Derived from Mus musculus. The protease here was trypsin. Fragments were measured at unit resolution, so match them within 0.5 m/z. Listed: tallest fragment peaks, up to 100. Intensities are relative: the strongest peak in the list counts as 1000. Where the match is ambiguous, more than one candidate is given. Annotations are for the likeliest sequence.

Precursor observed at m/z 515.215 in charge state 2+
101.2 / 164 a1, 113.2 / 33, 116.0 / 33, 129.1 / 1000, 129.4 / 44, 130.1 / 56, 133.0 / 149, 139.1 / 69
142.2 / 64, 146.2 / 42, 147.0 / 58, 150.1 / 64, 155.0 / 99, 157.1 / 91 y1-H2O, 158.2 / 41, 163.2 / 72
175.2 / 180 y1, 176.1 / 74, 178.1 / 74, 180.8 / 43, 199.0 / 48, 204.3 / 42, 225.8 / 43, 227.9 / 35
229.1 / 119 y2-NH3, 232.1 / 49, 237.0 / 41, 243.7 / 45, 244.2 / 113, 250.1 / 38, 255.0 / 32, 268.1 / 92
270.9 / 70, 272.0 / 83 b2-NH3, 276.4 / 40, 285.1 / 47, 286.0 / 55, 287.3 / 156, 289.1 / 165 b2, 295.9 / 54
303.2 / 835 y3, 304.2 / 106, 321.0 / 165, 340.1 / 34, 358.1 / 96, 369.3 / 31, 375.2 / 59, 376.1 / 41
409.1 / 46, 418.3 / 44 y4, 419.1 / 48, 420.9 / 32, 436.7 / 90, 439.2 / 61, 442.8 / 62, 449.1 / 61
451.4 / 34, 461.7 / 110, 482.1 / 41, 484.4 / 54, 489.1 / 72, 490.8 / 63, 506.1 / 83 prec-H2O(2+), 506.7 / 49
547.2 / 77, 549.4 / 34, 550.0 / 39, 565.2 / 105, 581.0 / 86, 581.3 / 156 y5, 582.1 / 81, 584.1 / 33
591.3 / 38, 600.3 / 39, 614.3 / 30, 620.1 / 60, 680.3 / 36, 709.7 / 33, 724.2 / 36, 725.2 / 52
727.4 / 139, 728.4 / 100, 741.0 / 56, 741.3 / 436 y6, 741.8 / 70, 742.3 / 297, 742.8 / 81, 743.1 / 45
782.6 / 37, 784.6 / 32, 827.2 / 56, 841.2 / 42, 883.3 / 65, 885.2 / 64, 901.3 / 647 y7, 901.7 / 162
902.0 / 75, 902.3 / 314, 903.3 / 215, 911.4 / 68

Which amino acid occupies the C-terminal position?
Arginine (R)

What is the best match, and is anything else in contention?
KC[Carbamidomethyl]C[Carbamidomethyl]YDGAR, 99%

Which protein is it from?
Complement C5 (C5, P06684), residues 701 to 708 (not unique: other genes encoding it, 2).

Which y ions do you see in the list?
y1, y3, y4, y5, y6 and y7.

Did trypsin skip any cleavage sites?
Yes: after K1 (1 in all).

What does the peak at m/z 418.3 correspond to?
m/z 418.3: y4, the last 4 residues (DGAR), charge 1+.